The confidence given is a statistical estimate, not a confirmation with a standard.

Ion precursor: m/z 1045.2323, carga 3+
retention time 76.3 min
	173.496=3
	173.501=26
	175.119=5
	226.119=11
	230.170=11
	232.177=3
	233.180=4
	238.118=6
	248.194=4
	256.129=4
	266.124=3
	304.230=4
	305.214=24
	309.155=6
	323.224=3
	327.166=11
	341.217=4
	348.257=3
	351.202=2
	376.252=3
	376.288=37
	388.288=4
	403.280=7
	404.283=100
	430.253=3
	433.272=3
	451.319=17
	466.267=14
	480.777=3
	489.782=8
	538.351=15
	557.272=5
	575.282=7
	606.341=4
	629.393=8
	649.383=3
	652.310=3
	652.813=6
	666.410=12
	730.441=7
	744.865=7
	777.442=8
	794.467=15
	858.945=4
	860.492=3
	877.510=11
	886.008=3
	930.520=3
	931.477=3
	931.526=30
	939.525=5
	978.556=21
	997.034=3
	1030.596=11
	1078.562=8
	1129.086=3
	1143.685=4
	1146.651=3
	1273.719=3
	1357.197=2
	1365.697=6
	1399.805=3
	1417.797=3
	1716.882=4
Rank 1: [TMTpro]-VPQTFTPASLASGEGNEIVHQQSK[TMTpro] 0.99
PTMs: a TMTpro tag on the N-terminus and a TMTpro tag on K24; Chemical formula: C125[13C]14H223N33[15N]4O44; Monoisotopic mass: 3132.6701 Da; Error: +1.6 ppm; Matched intensity: 73%; Bonds covered: 14 of 23; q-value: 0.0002; Protein match: Protein transport protein sec16 (Sec16a, A0A8I5ZTA3); Order not shown by the fragments: P2-Q3, P7-A8, S9-A11, S12-E17
Fragment matches:
	173.496=3 <?>
	173.501=26 <?>
	175.119=5 <?>
	226.119=11 <int. PQ>
	230.170=11 <?>
	232.177=3 <?>
	233.180=4 <?>
	238.118=6 <int. PAS-H2O>
	248.194=4 <?>
	256.129=4 <int. PAS>
	266.124=3 <int. HQ>
	304.230=4 <?>
	305.214=24 <intact tag>
	309.155=6 <int. PQT-H2O>
	323.224=3 <?>
	327.166=11 <int. PQT>
	341.217=4 <?>
	348.257=3 <?>
	351.202=2 <?>
	376.252=3 <?>
	376.288=37 <a1+>
	388.288=4 <?>
	403.280=7 <?>
	404.283=100 <b1+>
	430.253=3 <?>
	433.272=3 <?>
	451.319=17 <y1+>
	466.267=14 <y5++>
	480.777=3 <?>
	489.782=8 <?>
	538.351=15 <y2+>
	557.272=5 <?>
	575.282=7 <int. PQTFT>
	606.341=4 <?>
	629.393=8 <b3+>
	649.383=3 <y3-NH3+>
	652.310=3 <?>
	652.813=6 <?>
	666.410=12 <y3+>
	730.441=7 <b4+>
	744.865=7 <?>
	777.442=8 <y4-NH3+>
	794.467=15 <y4+>
	858.945=4 <y13++>
	860.492=3 <?>
	877.510=11 <b5+>
	886.008=3 <?>
	930.520=3 <?>
	931.477=3 <?>
	931.526=30 <y5+>
	939.525=5 <?>
	978.556=21 <b6+>
	997.034=3 <?>
	1030.596=11 <y6+>
	1078.562=8 <y18++>
	1129.086=3 <y19++>
	1143.685=4 <y7+>
	1146.651=3 <b8+>
	1273.719=3 <?>
	1357.197=2 <y23-NH3++>
	1365.697=6 <y23++>
	1399.805=3 <?>
	1417.797=3 <b11+>
	1716.882=4 <y13+>

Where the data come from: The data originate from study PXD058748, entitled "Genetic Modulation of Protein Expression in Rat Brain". Derived from Rattus norvegicus. Conditions of this sample: material: whole brain. The enzyme used for digestion was trypsin. These are HCD spectra acquired on Orbitrap Fusion.